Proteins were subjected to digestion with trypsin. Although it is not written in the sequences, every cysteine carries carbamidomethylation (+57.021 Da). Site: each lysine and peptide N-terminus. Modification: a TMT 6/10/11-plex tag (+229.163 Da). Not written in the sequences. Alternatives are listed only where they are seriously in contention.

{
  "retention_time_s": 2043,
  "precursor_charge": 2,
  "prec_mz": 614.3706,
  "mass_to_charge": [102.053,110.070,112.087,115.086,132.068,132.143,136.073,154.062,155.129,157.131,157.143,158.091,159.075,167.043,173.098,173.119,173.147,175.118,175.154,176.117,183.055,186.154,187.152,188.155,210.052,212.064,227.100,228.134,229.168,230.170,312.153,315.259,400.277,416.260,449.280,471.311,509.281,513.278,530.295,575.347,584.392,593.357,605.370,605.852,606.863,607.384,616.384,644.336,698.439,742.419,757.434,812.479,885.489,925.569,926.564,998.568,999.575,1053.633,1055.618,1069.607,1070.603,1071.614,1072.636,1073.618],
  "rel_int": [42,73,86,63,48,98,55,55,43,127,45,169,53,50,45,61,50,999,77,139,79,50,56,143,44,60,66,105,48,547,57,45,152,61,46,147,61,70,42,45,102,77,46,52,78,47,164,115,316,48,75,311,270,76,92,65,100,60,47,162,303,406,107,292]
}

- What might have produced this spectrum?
  1. LGALNNLQR: 99%

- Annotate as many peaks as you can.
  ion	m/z
y1+ +R	175.118
y3+ +LQ	416.260
y4+ +N	530.295
y5+ +N	644.336
y6+ +L	757.434
y8+ +GA	885.489
b2+ +LG	400.277
b3+ +A	471.311
b4+ +L	584.392
b5+ +N	698.439
b6+ +N	812.479
b7+ +L	925.569
b8+ +Q	1053.633
y1-NH3+	158.091
y4-NH3+	513.278
a1+	315.259
parent-H2O++	605.370
parent-NH3++	605.852
internal LN	228.134
Imm-R-NH3	112.087
cleaved tag	230.170

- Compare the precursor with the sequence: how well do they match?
  The calculated m/z is 614.3722, so the error is -2.6 ppm.

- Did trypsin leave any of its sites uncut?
  It has none.

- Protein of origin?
  Uncharacterized protein (HaLaN_27617, A0A6A0A8Y2, Haematococcus lacustris), residues 131 to 139.

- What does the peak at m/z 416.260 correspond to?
  m/z: 416.260 | Ion: y3+ | Description: the last 3 residues (LQR), charge 1+